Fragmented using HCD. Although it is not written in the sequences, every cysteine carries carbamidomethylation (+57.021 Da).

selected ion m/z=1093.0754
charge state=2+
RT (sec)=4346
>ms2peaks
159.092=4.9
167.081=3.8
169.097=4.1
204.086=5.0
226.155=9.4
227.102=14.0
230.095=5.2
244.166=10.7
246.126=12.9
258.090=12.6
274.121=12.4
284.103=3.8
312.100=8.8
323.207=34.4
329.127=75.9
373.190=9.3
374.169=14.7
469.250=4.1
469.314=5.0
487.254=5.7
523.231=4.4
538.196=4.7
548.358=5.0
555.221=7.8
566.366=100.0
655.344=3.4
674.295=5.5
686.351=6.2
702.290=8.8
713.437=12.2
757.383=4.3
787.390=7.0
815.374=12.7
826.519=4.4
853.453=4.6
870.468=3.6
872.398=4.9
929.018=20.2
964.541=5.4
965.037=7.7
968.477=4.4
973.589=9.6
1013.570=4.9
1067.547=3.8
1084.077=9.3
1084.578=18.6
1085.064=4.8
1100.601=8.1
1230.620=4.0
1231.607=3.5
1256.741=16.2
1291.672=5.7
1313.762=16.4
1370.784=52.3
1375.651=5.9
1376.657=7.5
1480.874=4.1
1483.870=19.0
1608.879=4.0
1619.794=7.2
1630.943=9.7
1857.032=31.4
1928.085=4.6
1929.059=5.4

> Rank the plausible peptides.
CPAPEFLGGPSVFLFPPKPK
ID confidence: 99%
Other contenders: n/a

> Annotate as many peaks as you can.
{"169.10": "int(PA)", "226.16": "y2-H2O", "227.10": "int(PE)", "230.10": "a2", "244.17": "y2", "258.09": "b2", "323.21": "int(PPK)", "329.13": "b3", "374.17": "int(PEF)", "469.31": "y4", "487.25": "int(PEFL)", "555.22": "b5", "566.37": "y5", "655.34": "int(PAPEFL)", "674.30": "a6", "702.29": "b6", "713.44": "y6", "815.37": "b7", "826.52": "y7", "872.40": "b8", "929.02": "y17^2", "964.54": "y18^2", "965.04": "y18^2 13C", "973.59": "y8", "1084.08": "precursor-H2O^2", "1084.58": "precursor-NH3^2", "1256.74": "y11", "1313.76": "y12", "1370.78": "y13", "1483.87": "y14", "1619.79": "b15", "1630.94": "y15", "1857.03": "y17", "1928.09": "y18"}

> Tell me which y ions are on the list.
y2, y4, y5, y6, y7, y8, y11, y12, y13, y14, y15, y17 and y18.

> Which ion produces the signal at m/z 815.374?
Peak at m/z 815.374, assigned b7: the first 7 residues (CPAPEFL), charge 1+.

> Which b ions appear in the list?
b2, b3, b5, b6, b7, b8 and b15.